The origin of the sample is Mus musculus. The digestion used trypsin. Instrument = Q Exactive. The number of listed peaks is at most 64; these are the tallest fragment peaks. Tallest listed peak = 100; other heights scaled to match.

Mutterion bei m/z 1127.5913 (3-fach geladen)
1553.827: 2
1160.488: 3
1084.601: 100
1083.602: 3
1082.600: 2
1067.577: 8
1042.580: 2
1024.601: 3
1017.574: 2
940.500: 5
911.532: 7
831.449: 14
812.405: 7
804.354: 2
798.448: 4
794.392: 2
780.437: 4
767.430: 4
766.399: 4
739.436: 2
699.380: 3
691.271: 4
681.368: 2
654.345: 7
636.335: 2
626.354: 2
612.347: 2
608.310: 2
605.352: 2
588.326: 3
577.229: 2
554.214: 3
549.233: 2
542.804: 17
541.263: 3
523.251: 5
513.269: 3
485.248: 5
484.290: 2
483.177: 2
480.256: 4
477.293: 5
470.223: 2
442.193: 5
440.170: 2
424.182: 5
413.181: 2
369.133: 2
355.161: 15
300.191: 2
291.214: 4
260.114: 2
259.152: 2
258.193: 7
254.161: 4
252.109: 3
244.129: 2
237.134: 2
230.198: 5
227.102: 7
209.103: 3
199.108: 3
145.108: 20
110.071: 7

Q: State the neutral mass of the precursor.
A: Take the m/z, subtract 1.00728, multiply what remains by 3, and you get 3379.752 Da.

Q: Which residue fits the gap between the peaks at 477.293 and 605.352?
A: The gap is 128.059, which matches glutamine (Q), residue mass 128.059.

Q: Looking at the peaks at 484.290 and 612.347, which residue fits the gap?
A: Peak-to-peak difference 128.057; matches glutamine (Q), residue mass 128.059.

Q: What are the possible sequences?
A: [iTRAQ4plex]-IPEQSVLLLHAC[Carbamidomethyl]AHNPTGVDPRPEQWK[iTRAQ4plex]
Match probability: 99%

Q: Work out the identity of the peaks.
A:
mz,ion
1084.60,y7
145.11,whole tag
542.80,y7++
355.16,PEQ internal
831.45,y5
1067.58,y7-NH3
227.10,PE internal
911.53,b7
110.07,imm(H)
258.19,b1
654.35,PEQSVL internal
230.20,a1
442.19,PEQS internal
477.29,y2
254.16,PR internal
291.21,y1
480.26,PRPE internal
780.44,b6-H2O
798.45,b6
199.11,PT internal
541.26,PEQSV internal
699.38,b5
252.11,HN internal
209.10,HA internal
588.33,y3-NH3
440.17,HAC[Carbamidomethyl]A internal
369.13,HAC[Carbamidomethyl] internal
470.22,PTGVD internal
794.39,PRPEQW internal
483.18,C[Carbamidomethyl]AHN internal
612.35,b4
605.35,y3
681.37,b5-H2O
484.29,b3
1553.83,y12
608.31,PRPEQ internal
300.19,SVL internal